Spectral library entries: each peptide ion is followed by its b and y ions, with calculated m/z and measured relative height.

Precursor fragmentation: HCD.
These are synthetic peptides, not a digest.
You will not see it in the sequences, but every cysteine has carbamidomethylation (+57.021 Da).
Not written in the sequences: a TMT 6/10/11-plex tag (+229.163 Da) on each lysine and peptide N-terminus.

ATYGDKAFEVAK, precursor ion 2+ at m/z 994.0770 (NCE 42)
[301.207 100] b1
[376.276 78] y1
[402.255 55] b2
[447.313 47] y2
[546.381 28] y3
[565.318 26] b3
[622.340 26] b4
[625.897 20] y7++
[675.424 10] y4
[721.390 16] b9++
[737.367 90] b5
[822.492 17] y5
[843.977 12] y11++
[893.529 24] y6
[1094.625 32] b6
[1165.662 19] b7
[1250.787 17] y7
[1312.730 9] b8
[1441.773 21] b9

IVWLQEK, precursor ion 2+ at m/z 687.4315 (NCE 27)
[343.254 100] b1
[376.276 36] y1
[442.323 83] b2
[505.318 19] y2
[628.402 30] b3
[633.377 40] y3
[741.486 24] b4
[746.461 32] y4
[869.545 7] b5
[932.540 34] y5
[998.587 9] b6
[1031.609 34] y6

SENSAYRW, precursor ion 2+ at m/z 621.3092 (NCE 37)
[205.097 9] y1
[317.202 14] b1
[361.198 5] y2
[446.245 23] b2
[519.264 41] b7++
[524.262 5] y3
[560.288 23] b3
[595.299 5] y4
[647.320 59] b4
[682.331 9] y5
[718.357 100] b5
[796.374 23] y6
[881.420 41] b6
[925.416 14] y7

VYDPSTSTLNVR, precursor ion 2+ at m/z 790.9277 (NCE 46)
[175.119 56] y1
[274.187 12] y2
[329.239 44] b1
[388.230 6] y3
[492.302 19] b2
[501.314 16] y4
[602.362 3] y5
[607.329 100] b3
[689.394 8] y6
[704.382 4] b4
[790.442 3] y7
[791.414 11] b5
[892.461 6] b6
[974.527 47] y9

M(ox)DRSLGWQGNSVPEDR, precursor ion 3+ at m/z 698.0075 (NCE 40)
[175.119 100] y1
[258.624 4] y4++
[290.146 60] y2
[324.670 2] b3++
[419.188 4] y3
[453.239 1] b6++
[492.233 3] b2
[516.241 60] y4
[546.279 2] b7++
[615.310 13] y5
[638.819 2] b9++
[695.840 4] b10++
[702.342 15] y6
[735.366 1] b4
[739.356 3] b11++
[800.895 17] y14++
[816.385 11] y7
[858.408 13] y15++
[873.406 42] y8
[905.471 2] b6
[1001.465 15] y9
[1187.544 4] y10
[1244.565 9] y11
[1357.650 7] y12
[1444.682 4] y13

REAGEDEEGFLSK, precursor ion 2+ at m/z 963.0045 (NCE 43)
[376.276 64] y1
[386.271 53] b1
[444.225 11] b6++
[463.308 65] y2
[508.746 4] b7++
[515.314 17] b2
[573.267 6] b8++
[576.392 25] y3
[586.351 7] b3
[601.778 11] b9++
[643.372 9] b4
[723.460 8] y4
[772.415 31] b5
[780.482 20] y5
[887.442 100] b6
[909.524 5] y6
[1016.485 10] b7
[1038.567 12] y7
[1145.527 11] b8
[1202.549 5] b9
[1349.617 3] b10

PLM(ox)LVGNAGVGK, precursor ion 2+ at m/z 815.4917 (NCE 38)
[327.223 6] b1
[376.276 41] y1
[433.297 91] y2
[440.307 82] b2
[532.366 20] y3
[587.342 33] b3
[589.387 53] y4
[660.424 37] y5
[700.427 25] b4
[774.467 36] y6
[799.495 15] b5
[831.489 100] y7
[856.516 4] b6
[930.557 44] y8
[970.559 7] b7
[1041.596 6] b8
[1043.641 25] y9
[1098.618 5] b9
[1190.677 6] y10
[1197.686 5] b10
[1254.708 3] b11